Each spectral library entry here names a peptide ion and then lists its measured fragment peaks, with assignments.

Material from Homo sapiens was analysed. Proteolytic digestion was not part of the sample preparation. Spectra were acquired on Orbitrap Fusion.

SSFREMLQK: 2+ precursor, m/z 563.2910
851.409 / 9999 <b7>
823.414 / 9423 <a7>
738.325 / 7065 <b6>
979.468 / 4921 <b8>
951.474 / 2768 <a8>
129.102 / 2445 <y1-H2O>
710.330 / 2416 <a6>
607.285 / 2296 <b5>
258.145 / 1971 <y2-NH3>
331.667 / 1654
980.454 / 1584
147.113 / 1505 <y1>
130.086 / 1461 <y1-NH3>
868.436 / 1327
952.457 / 1273
554.777 / 1240 <precursor-NH3^2+>
997.476 / 1100
101.069 / 897
257.161 / 883 <y2-H2O>
934.483 / 863 <y7-NH3>
478.242 / 842 <b4>
240.135 / 769
412.210 / 688
355.668 / 660
579.288 / 638 <a5>
996.487 / 603
805.405 / 572
721.296 / 531 <b6-NH3>
275.172 / 496 <y2>
850.426 / 464
239.151 / 454
590.258 / 448 <b5-NH3>
120.080 / 443 <imm(F)>
764.375 / 410
737.345 / 364
173.439 / 359
147.076 / 306 <a2>
353.218 / 292
787.410 / 291 <y6-NH3>
450.245 / 287 <a4>
804.444 / 283 <y6>
242.150 / 255 <int(LQ)>
175.071 / 253 <b2>
129.065 / 233
102.054 / 231 <imm(E)>
892.434 / 192
833.398 / 182 <b7-H2O>
388.255 / 182 <y3>
213.123 / 174
835.413 / 168
649.348 / 153
369.665 / 144 <b6^2+>
884.183 / 143
834.380 / 141 <b7-NH3>
222.123 / 139
461.214 / 139 <b4-NH3>
682.291 / 135
572.247 / 135
1038.540 / 132 <y8>
318.269 / 128
519.293 / 126 <y4>
423.748 / 122
416.192 / 120
519.773 / 117 <y8^2+>
Confidence: 99%

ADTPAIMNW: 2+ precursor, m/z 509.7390
557.269 / 9999
375.152 / 6386
120.081 / 2998
169.098 / 2497
159.092 / 2445 <imm(W)>
720.406 / 2263
282.182 / 1882 <int(PAI)>
656.340 / 1783
817.461 / 1645
442.242 / 1627
302.115 / 1545 <y2-NH3>
104.053 / 1435 <imm(M)>
438.201 / 1413 <b5-H2O>
205.098 / 1346 <y1>
551.287 / 1321 <b6-H2O>
159.077 / 1222 <a2>
173.440 / 1129
270.146 / 1072 <int(TPA)>
886.449 / 1063
187.072 / 940 <b2>
433.156 / 901 <y3-NH3>
129.103 / 899
319.142 / 898 <y2>
130.066 / 887
540.245 / 870
243.135 / 834
285.088 / 807
246.092 / 795
136.076 / 788
141.066 / 710
456.212 / 699 <b5>
252.135 / 645 <int(TPA-H2O)>
362.209 / 632
157.134 / 576
879.044 / 563
173.129 / 527
284.104 / 483
421.296 / 483
834.451 / 470
617.278 / 469 <y5-NH3>
141.102 / 464
316.445 / 460
486.776 / 444
523.289 / 429
357.670 / 399
185.129 / 397
197.130 / 393
316.469 / 393
663.392 / 392
607.324 / 385
485.287 / 381
146.060 / 348
288.120 / 346 <b3>
422.243 / 334
868.510 / 324
763.412 / 317
527.269 / 299 <int(PAIMN)>
217.082 / 293
421.332 / 291
341.147 / 290
678.388 / 287
744.332 / 286
648.387 / 283
211.156 / 280
Confidence: 99%

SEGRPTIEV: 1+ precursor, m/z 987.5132
888.444 / 9999
771.438 / 6037 <y7>
430.206 / 4427 <b4>
870.431 / 1911 <b8>
558.314 / 1812 <y5>
943.484 / 1496
413.179 / 1034 <b4-NH3>
441.236 / 1032 <int(PTIE)>
969.500 / 984 <precursor-H2O>
672.369 / 957
402.210 / 880 <a4>
957.501 / 785
952.478 / 780
713.396 / 740 <a7>
842.438 / 675 <a8>
724.364 / 648 <b7-NH3>
217.083 / 521 <b2>
741.389 / 483 <b7>
294.182 / 473 <int(PTI-H2O)>
471.337 / 467
593.269 / 466
173.440 / 461
172.108 / 447
611.280 / 417 <b6-NH3>
706.353 / 416
853.410 / 383 <b8-NH3>
181.097 / 367 <int(PT-H2O)>
697.390 / 360 <y6-NH3>
199.108 / 339 <int(PT)>
312.193 / 331 <int(PTI)>
844.416 / 327
243.135 / 296 <int(IE)>
470.333 / 286
197.103 / 283
214.130 / 283 <int(GR)>
970.484 / 264 <precursor-NH3>
540.305 / 243 <y5-H2O>
696.370 / 243
637.332 / 235
211.144 / 231
714.417 / 224 <y6>
759.402 / 223
459.247 / 216
481.241 / 208
600.313 / 206 <a6>
628.305 / 206 <b6>
189.087 / 205 <a2>
308.136 / 196
510.232 / 189 <b5-NH3>
274.104 / 184 <b3>
654.357 / 182
727.414 / 167
388.183 / 149
928.457 / 143
260.196 / 137
395.167 / 130
413.238 / 122
229.118 / 121 <y2-H2O>
360.214 / 114 <y3>
610.290 / 113 <b6-H2O>
887.461 / 104
835.398 / 104
324.228 / 102
Confidence: 99%